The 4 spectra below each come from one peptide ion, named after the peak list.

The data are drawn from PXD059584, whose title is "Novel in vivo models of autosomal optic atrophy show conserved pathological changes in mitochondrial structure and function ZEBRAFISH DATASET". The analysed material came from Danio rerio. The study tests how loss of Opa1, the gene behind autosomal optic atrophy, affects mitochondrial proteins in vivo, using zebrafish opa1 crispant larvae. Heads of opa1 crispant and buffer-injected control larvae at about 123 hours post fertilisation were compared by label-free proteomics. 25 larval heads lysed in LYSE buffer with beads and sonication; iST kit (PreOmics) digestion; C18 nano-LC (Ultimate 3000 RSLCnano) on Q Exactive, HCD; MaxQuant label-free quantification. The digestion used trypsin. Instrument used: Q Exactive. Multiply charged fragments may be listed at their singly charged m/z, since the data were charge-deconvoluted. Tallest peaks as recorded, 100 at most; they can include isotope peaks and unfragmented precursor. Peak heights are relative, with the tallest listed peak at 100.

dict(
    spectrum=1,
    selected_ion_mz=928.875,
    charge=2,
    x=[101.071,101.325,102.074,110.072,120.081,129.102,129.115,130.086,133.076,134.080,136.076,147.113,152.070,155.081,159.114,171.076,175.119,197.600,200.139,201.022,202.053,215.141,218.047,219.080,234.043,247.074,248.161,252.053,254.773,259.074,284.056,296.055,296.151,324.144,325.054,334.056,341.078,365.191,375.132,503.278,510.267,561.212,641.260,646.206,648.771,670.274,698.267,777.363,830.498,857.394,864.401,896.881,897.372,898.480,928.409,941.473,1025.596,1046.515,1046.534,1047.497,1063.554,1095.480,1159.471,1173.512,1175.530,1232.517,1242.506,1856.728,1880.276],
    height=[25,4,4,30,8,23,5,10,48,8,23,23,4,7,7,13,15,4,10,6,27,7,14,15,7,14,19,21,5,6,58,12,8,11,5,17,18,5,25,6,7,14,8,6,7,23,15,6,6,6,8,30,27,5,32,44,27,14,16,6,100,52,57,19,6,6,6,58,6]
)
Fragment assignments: y1 = 147.11; y2 = 248.16; y10 = 1159.47; y11^2 = 648.77; b2 = 247.07; b3 = 375.13; b4 = 561.21; b5 = 698.27; y1-H2O = 129.10; y1-NH3 = 130.09; y5-CH4SO = 503.28; y10-CH4SO = 1095.48; a2 = 219.08; a5 = 670.27; precursor = 1856.73; Q immonium = 101.07; H immonium = 110.07; Y immonium = 136.08; Q immonium 13C = 102.07
ID: DMQWHPDGC[Carbamidomethyl]YTM[Oxidation]ATK, strong

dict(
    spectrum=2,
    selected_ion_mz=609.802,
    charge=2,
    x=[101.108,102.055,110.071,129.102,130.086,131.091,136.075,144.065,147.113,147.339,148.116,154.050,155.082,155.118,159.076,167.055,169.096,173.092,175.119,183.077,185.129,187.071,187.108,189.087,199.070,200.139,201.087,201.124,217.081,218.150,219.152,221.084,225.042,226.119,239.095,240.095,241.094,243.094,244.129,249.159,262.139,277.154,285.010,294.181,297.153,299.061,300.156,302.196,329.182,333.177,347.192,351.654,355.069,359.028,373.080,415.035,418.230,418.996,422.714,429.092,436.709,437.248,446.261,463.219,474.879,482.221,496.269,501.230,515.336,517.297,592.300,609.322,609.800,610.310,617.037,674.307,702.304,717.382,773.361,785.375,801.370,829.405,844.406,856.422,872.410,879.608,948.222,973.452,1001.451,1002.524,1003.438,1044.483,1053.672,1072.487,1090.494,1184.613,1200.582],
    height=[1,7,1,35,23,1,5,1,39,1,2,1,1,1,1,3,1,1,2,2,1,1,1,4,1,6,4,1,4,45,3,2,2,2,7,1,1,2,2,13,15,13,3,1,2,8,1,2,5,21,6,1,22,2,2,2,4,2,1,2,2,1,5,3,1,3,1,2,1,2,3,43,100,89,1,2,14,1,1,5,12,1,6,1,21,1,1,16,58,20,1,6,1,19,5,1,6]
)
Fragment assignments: y1 = 147.11; y2 = 218.15; y3 = 347.19; y4 = 418.23; y5 = 517.30; y7 = 717.38; y9 = 1002.52; b2 = 217.08; b6 = 702.30; b6^2 = 351.65; b7 = 801.37; b8 = 872.41; b8^2 = 436.71; b9 = 1001.45; b9^2 = 501.23; b10 = 1072.49; y1-H2O = 129.10; y1-NH3 = 130.09; y2-H2O = 200.14; y2-NH3 = 201.12; y3-H2O = 329.18; b2-H2O = 199.07; a2 = 189.09; a6 = 674.31; a9 = 973.45; precursor^2 = 609.80; internal-AE-CO = 173.09; internal-AE-H2O = 183.08; internal-AE = 201.09; internal-AEV = 300.16; K immonium = 101.11; E immonium = 102.06; y1-NH3 13C = 131.09; y1 13C = 148.12; y2 13C = 219.15
ID: SEERAEVAEAK, very strong

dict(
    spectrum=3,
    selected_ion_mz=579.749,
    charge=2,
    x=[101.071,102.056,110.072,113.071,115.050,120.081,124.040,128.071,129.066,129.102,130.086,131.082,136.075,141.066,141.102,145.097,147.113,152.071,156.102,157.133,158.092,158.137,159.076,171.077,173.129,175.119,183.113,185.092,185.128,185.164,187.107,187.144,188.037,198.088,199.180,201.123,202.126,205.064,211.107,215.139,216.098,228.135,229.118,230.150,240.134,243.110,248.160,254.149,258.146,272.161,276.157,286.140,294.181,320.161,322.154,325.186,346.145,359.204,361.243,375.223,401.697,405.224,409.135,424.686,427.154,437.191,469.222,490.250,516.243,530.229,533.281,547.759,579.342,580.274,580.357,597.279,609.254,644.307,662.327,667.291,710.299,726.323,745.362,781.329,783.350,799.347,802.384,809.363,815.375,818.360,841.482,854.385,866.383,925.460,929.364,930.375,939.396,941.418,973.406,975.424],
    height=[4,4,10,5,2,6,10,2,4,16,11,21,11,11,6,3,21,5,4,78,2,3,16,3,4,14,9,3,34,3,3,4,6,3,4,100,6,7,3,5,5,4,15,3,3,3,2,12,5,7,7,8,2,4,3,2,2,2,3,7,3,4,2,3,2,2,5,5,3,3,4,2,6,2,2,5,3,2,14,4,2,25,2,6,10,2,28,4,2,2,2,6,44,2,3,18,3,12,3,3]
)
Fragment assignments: y1 = 175.12; y2 = 322.15; y3 = 469.22; y4 = 597.28; y5 = 726.32; y7 = 930.38; b2 = 229.12; b3 = 286.14; y1-NH3 = 158.09; y3-CH4SO = 405.22; y4-CH4SO = 533.28; y5-CH4SO = 662.33; y6-CH4SO = 809.36; y7-CH4SO = 866.38; b2-H2O = 211.11; a2 = 201.12; a3 = 258.15; Q immonium = 101.07; E immonium = 102.06; F immonium = 120.08; a2 13C = 202.13
ID: DIGM[Oxidation]EQFM[Oxidation]R, very strong

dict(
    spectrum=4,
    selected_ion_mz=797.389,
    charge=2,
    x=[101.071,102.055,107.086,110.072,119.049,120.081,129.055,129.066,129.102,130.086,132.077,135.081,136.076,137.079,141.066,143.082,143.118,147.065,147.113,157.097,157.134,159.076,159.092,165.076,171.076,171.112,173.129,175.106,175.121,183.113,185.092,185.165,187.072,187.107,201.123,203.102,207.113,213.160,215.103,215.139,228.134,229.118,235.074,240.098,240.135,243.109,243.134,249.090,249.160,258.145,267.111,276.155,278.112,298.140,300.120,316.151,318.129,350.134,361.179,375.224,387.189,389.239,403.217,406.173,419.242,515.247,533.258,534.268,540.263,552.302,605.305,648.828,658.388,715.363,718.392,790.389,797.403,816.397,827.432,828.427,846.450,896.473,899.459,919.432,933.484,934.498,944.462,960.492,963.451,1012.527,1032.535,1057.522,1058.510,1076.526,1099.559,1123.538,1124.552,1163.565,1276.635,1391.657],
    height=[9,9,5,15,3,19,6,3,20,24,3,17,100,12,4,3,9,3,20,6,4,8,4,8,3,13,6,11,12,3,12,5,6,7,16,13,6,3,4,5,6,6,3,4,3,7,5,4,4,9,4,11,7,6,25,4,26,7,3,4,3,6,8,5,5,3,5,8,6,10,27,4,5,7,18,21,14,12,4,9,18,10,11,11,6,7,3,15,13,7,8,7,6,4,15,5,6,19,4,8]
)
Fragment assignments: y1 = 147.11; y2 = 276.16; y3 = 389.24; y4 = 552.30; y5 = 715.36; y7 = 963.45; y8 = 1076.53; y9 = 1163.57; y10 = 1276.64; b2 = 203.10; b3 = 318.13; y1-H2O = 129.10; y1-NH3 = 130.09; y2-H2O = 258.15; y8-CH4SO = 1012.53; y8-H2O = 1058.51; y9-CH4SO = 1099.56; b2-H2O = 185.09; b3-H2O = 300.12; a2 = 175.11; internal-DLS-H2O = 298.14; internal-DLS = 316.15; E immonium = 102.06; Y immonium = 136.08; Y immonium 13C = 137.08
ID: TTDLSLM[Oxidation]TYYLEK, very strong